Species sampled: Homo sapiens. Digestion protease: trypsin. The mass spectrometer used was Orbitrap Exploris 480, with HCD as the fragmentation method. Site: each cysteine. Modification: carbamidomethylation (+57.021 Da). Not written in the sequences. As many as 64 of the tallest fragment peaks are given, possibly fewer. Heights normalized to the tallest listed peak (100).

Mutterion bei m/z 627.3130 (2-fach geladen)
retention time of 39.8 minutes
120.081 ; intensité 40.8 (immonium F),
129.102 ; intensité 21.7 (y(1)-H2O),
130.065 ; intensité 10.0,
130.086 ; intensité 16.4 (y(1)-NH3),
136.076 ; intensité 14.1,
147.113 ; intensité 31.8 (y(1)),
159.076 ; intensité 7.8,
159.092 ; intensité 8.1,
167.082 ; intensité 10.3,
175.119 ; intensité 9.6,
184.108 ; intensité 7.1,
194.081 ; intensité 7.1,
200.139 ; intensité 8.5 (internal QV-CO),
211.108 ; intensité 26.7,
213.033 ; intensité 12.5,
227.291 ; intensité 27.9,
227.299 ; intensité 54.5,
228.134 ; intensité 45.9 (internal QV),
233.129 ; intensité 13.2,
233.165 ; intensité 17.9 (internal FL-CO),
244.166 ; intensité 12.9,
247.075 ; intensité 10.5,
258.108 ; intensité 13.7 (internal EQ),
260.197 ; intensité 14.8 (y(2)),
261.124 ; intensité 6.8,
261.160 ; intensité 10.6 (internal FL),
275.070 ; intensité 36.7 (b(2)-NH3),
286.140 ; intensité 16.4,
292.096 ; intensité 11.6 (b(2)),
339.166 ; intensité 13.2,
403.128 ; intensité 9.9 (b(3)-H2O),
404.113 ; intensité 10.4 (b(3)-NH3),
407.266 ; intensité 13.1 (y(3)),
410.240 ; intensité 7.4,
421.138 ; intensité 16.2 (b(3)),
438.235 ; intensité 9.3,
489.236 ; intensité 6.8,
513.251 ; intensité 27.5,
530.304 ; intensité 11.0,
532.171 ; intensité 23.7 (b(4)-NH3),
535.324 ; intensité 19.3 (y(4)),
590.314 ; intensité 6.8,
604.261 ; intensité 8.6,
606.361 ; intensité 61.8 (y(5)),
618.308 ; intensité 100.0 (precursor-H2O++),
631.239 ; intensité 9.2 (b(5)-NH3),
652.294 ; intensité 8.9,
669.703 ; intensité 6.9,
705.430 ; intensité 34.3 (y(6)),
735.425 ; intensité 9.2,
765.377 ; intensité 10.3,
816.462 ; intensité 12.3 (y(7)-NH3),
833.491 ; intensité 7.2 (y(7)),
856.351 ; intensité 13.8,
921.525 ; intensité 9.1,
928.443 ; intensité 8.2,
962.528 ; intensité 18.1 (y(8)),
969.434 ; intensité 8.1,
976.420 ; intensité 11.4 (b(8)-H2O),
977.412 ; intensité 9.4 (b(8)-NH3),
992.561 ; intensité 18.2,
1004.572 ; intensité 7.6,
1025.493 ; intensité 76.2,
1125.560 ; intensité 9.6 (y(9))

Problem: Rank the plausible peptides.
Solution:
1. QM[Dioxidation]EQVAQFLK (highly likely)